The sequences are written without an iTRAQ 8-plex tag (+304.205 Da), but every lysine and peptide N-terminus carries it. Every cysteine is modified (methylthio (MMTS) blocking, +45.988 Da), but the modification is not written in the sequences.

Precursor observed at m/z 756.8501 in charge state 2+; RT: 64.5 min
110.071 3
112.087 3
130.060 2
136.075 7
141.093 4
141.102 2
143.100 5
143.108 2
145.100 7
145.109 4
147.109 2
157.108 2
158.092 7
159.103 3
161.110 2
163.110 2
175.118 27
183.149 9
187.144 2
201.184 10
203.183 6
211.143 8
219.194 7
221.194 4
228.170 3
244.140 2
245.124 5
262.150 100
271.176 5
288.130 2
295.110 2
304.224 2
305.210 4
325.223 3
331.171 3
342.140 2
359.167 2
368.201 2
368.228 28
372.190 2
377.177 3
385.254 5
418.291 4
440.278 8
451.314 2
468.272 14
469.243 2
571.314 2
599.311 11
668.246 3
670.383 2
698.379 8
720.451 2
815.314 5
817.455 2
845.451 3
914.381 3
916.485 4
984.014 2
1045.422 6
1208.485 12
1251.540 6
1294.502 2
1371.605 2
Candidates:
* YMVFACADSR | 99%
Modified residues: only the fixed ones | Chemical formula: C58[13C]7H101N16[15N]O18S3 | Theoretical neutral mass: 1511.6878 Da | Error: -1.4 ppm | Share of listed intensity explained: 59% | Cleavages seen: 8 of 9 | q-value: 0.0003 | Precursor neutral mass: 1511.686 Da | Order taken from the database: C6-A7
Peak annotations: 112.09 -> immonium R-NH3, 136.08 -> immonium Y, 157.11 -> y1-H2O, 158.09 -> y1-NH3, 175.12 -> y1, 244.14 -> y2-H2O, 245.12 -> y2-NH3, 262.15 -> y2, 305.21 -> whole tag, 359.17 -> y3-H2O, 377.18 -> y3, 440.28 -> a1, 468.27 -> b1, 571.31 -> a2, 599.31 -> b2, 668.25 -> y6, 670.38 -> a3, 698.38 -> b3, 815.31 -> y7, 817.46 -> a4, 845.45 -> b4, 914.38 -> y8, 916.49 -> b5, 1045.42 -> y9, 1251.54 -> b8

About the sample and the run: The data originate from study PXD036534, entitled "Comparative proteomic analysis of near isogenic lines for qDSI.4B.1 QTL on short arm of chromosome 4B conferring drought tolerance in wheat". Sample: Triticum aestivum. Sample conditions: strain: near-isogenic line pair qDSI.4B.1-8; material: flag leaf; time: 7 days after anthesis; fraction: 8. Digestion of the proteins employed trypsin. Instrument = Q Exactive HF.